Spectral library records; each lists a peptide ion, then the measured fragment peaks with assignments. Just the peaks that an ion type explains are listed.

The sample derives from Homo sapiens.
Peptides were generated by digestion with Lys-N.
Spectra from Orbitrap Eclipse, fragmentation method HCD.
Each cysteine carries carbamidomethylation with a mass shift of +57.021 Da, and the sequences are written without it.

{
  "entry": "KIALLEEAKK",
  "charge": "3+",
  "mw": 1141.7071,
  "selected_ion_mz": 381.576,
  "peaks": [[129.102, 100, "y1-H2O"], [130.087, 7, "y1-NH3"], [147.113, 11, "y1"], [225.160, 7, "b2-NH3"], [275.207, 7, "y2"], [293.664, 13, "y5-H2O²⁺"], [296.197, 9, "b3-NH3"], [298.211, 7, "internal-IAL"], [313.223, 6, "b3"], [346.247, 10, "y3"], [398.311, 9, "a4"], [409.279, 14, "b4-NH3"], [426.309, 22, "b4"], [475.287, 20, "y4"], [539.391, 12, "b5"], [586.318, 19, "y5-H2O"], [604.328, 29, "y5"], [717.413, 18, "y6"], [830.497, 10, "y7"]]
}
Estimated probability: 0.99